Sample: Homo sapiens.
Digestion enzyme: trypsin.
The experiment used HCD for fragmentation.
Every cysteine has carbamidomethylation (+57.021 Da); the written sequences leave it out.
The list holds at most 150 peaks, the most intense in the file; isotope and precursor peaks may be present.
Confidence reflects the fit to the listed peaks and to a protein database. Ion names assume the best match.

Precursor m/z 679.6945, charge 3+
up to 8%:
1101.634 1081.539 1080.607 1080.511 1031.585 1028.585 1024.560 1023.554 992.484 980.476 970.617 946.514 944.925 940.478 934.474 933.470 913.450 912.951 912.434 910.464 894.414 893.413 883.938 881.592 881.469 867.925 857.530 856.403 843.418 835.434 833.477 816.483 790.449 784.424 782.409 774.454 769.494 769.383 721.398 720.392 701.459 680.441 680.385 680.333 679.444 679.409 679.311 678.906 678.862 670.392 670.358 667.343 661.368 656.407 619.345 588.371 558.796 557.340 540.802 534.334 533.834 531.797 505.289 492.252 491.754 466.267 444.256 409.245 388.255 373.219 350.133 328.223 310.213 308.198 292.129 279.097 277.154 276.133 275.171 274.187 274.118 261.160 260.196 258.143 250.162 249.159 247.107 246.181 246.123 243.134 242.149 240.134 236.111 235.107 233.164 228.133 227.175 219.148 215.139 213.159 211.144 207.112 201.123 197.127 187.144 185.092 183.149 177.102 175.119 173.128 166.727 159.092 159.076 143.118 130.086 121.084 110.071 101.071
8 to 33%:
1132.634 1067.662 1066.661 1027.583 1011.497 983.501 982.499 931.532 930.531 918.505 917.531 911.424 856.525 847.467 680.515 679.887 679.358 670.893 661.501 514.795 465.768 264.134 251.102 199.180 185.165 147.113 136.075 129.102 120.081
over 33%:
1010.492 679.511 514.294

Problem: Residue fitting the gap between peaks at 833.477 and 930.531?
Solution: Observed 97.054, residue mass 97.053, matched to proline (P).

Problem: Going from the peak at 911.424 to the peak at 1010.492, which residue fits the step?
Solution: The gap amounts to 99.068; the matching residue is valine (V) at residue mass 99.068.

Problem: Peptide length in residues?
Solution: It has 17 residues.

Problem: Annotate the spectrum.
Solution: 147.11 (y1) | 246.18 (y2) | 619.35 (y5) | 720.39 (y6) | 833.48 (y7) | 930.53 (y8) | 465.77 (y8 2+) | 1027.58 (y9) | 514.29 (y9 2+) | 261.16 (b2) | 911.42 (b7) | 1010.49 (b8) | 129.10 (y1-H2O) | 130.09 (y1-NH3) | 505.29 (y9-H2O 2+) | 893.41 (b7-H2O) | 992.48 (b8-H2O) | 233.16 (a2) | 982.50 (a8) | 308.20 (PPL internal) | 409.25 (PPLT internal) | 120.08 (F immonium) | 136.08 (Y immonium) | 121.08 (F immonium M+1) | 466.27 (y8 2+ M+1) | 514.80 (y9 2+ M+1) | 721.40 (y6 M+1) | 894.41 (b7-H2O M+1) | 912.43 (b7 M+1) | 931.53 (y8 M+1) | 983.50 (a8 M+1) | 1011.50 (b8 M+1) | 1028.59 (y9 M+1)

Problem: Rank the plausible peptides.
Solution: FIYRDESVPPLTPFEVK
Estimated confidence: 99%
Close rivals: none close

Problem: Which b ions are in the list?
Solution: b2, b7 and b8.

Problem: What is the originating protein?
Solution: Contactin-5 (CNTN5, O94779), residues 834 to 850.

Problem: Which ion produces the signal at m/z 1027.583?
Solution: You are looking at y9 at m/z 1027.583, which corresponds to the last 9 residues (PPLTPFEVK), charge 1+.